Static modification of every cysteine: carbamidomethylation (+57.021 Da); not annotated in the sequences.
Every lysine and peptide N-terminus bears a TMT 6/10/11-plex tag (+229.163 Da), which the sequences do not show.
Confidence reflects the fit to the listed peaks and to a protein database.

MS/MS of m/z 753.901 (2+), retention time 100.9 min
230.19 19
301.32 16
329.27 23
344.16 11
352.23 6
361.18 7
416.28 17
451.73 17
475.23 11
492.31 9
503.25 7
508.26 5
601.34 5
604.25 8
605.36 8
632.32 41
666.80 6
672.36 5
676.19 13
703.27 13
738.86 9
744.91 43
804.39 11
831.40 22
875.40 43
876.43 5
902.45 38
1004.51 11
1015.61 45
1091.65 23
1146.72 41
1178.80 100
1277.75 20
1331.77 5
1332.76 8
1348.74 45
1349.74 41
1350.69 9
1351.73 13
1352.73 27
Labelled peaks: 301.32 [a1]; 329.27 [b1]; 344.16 [y2-NH3]; 361.18 [y2]; 416.28 [b2]; 475.23 [y3-NH3 or a3]; 492.31 [y3]; 503.25 [b3]; 604.25 [a4]; 605.36 [y4]; 632.32 [b4]; 703.27 [b5]; 744.91 [precursor-H2O++]; 804.39 [y6]; 831.40 [b6]; 875.40 [y7]; 876.43 [y7 isotope]; 902.45 [b7]; 1004.51 [y8]; 1015.61 [b8]; 1091.65 [y9]; 1146.72 [b9]; 1178.80 [y10]; 1332.76 [b10]
Peptide: VSSEAQALMWR
Reliability: 99%
Close rivals: -
PTMs: only the fixed ones
Monoisotopic mass: 1505.7863 Da
Protein: DJ-1/PfpI domain-containing protein (PAPYR_1665, A0ABQ8UU51)
Position in protein: 131-141
Protein's organism: Paratrimastix pyriformis
Order not fixed by the main ion series: none

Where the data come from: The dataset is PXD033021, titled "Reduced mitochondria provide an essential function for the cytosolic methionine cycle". Organism: Paratrimastix pyriformis. Conditions of this sample: material: cells; tmt channels: differential centrifugation subcellular fractions (LOPIT). Enzyme: trypsin. Instrument = Orbitrap Fusion; fragmentation = CID. MS2 resolution: low (0.5 m/z tolerance).